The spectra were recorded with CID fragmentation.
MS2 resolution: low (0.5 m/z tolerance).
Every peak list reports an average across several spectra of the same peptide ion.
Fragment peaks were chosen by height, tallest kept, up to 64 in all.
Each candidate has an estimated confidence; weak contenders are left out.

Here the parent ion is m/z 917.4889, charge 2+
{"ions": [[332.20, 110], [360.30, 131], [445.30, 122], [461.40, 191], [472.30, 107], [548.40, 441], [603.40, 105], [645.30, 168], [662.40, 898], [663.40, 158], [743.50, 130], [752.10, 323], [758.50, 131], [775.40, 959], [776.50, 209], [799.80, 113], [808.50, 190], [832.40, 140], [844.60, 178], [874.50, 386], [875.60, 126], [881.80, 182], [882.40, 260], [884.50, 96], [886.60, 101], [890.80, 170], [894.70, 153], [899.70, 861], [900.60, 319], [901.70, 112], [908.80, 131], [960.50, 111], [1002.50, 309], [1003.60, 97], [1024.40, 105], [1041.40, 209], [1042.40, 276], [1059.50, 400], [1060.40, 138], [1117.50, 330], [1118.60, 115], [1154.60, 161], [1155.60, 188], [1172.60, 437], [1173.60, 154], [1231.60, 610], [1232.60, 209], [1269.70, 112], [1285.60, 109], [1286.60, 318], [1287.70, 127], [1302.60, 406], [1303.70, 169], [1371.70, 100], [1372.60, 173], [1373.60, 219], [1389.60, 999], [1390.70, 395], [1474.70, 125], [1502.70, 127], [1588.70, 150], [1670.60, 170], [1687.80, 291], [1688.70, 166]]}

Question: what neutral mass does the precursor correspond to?
Applying (m/z − 1.00728) × 2 yields 1832.963 Da.

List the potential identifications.
FAIISANDQVLNSTNVK (prob. 0.99)

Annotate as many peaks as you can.
y3: 360.30
y5: 548.40
y6: 662.40
y7: 775.40
y8: 874.50
y9: 1002.50
y10: 1117.50
y11: 1231.60
y12: 1302.60
y13: 1389.60
y14: 1502.70
y14++: 752.10
y15++: 808.50
b3: 332.20
b4: 445.30
b6: 603.40
b8: 832.40
b9: 960.50
b10: 1059.50
b11: 1172.60
b12: 1286.60
b13: 1373.60
b14: 1474.70
b15: 1588.70
b16: 1687.80
y6-NH3: 645.30
y12-NH3: 1285.60
y13-NH3: 1372.60
b10-H2O: 1041.40
b10-NH3: 1042.40
b11-H2O: 1154.60
b11-NH3: 1155.60
b12-NH3: 1269.70
y6 iso1: 663.40
y7 iso1: 776.50
y8 iso1: 875.60
y9 iso1: 1003.60
b10 iso1: 1060.40
y10 iso1: 1118.60
b11 iso1: 1173.60
y11 iso1: 1232.60
b12 iso1: 1287.70
y12 iso1: 1303.70
y13 iso1: 1390.70
b16 iso1: 1688.70

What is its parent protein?
Eukaryotic translation initiation factor 3 subunit B (SPAC25G10.08, Q10425), residues 471 to 487.

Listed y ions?
y3, y5, y6, y7, y8, y9, y10, y11, y12, y13, y14 and y15.